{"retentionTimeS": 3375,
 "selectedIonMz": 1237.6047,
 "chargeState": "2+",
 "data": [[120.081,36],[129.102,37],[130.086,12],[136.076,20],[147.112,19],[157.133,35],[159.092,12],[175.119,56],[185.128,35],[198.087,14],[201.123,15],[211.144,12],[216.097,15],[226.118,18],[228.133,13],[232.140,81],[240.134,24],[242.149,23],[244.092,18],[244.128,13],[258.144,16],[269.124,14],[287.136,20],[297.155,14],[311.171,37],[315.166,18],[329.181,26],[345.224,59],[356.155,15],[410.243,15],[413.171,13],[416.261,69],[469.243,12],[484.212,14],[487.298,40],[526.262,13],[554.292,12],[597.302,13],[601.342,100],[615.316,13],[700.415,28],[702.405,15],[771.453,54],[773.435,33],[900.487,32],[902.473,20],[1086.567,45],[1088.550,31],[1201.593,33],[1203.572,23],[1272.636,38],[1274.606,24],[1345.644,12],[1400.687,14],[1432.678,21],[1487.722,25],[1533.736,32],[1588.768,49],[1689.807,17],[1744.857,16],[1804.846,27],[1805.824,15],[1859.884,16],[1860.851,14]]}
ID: AIGSASGAN[Deamidated]GVTSQADWEAVNAALGR
Estimated probability: 90%
Lower-ranked matches: AIGSASGANGVTSQADWEAVNAALGR selected as M+1 10%
Formula: C103H164N32O39 | Precursor mass error: +4.6 ppm | Explained intensity: 65% | Protein: Peridinin-chlorophyll a-binding protein (PCP, A0A2U8YM09) | Protein positions: 122-147 | Observed mass: 2473.195 Da | Stretches of unproven order: A1-I2, A5-A8, G10-V11
Annotation (top candidate): {"157.133": "a2", "159.092": "imm W", "175.119": "y1", "185.128": "b2", "198.087": "internal SQ-18", "201.123": "internal VT", "216.097": "internal SQ", "232.140": "y2", "240.134": "internal IGS-18", "242.149": "b3", "244.092": "internal GAN[Deamidated]", "258.144": "internal IGS", "269.124": "internal SQA-18", "287.136": "internal SQA", "311.171": "b4-18", "329.181": "b4", "345.224": "y3", "416.261": "y4", "469.243": "b6-18", "487.298": "y5", "526.262": "b7-18", "597.302": "b8-18", "601.342": "y6", "700.415": "y7", "771.453": "y8", "900.487": "y9", "1086.567": "y10", "1201.593": "y11", "1272.636": "y12", "1400.687": "y13", "1487.722": "y14", "1588.768": "y15", "1744.857": "y17", "1859.884": "y18"}

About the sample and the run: The material is from Prorocentrum donghaiense. Proteolysis: trypsin. Spectra from Q Exactive HF, fragmentation method HCD.